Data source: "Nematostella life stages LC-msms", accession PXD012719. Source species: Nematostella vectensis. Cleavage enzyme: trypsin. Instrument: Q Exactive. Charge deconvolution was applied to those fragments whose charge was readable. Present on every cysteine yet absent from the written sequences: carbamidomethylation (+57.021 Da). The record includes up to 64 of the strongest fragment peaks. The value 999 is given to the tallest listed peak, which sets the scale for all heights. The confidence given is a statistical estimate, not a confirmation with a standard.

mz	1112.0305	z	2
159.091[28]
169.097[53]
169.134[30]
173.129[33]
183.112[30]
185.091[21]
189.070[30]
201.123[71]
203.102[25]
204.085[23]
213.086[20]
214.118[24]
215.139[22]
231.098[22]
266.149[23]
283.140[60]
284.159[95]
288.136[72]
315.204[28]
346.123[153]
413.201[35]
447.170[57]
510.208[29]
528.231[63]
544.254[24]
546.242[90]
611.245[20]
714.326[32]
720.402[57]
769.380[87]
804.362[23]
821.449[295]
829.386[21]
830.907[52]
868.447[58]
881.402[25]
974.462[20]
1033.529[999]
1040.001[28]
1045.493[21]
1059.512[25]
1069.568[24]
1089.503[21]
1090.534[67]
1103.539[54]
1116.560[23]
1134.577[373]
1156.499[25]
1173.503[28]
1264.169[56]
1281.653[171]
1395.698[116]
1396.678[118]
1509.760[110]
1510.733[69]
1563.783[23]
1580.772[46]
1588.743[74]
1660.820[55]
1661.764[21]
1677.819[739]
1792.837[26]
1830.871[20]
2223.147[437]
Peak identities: 169.10 -> int PA, 173.13 -> a2, 183.11 -> b2-H2O, 185.09 -> int DP-CO, 201.12 -> b2, 203.10 -> int TT, 213.09 -> int DP, 231.10 -> int TE, 283.14 -> int PAN, 284.16 -> b3-H2O, 346.12 -> int TED, 413.20 -> b4-H2O, 447.17 -> int TTED, 528.23 -> b5-H2O, 544.25 -> int PANNF, 546.24 -> b5, 714.33 -> b7, 720.40 -> y6, 821.45 -> y7, 830.91 -> y15-NH3^2, 1033.53 -> y9, 1089.50 -> b10, 1116.56 -> y10-H2O, 1134.58 -> y10, 1173.50 -> b11-NH3, 1281.65 -> y11, 1395.70 -> y12, 1580.77 -> y14, 1660.82 -> y15-NH3, 1677.82 -> y15, 1792.84 -> y16
Assignment: VTTEDPANNFTPDTGRIEVF (prob. 0.99)
Formula: C97H147N25O35
Explained intensity: 69%
Backbone bonds with an ion: 11 of 19
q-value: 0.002
Measured neutral mass: 2222.046 Da
Residues the ladder does not order: V1-T2, T3-E4, P12-D13, G15-F20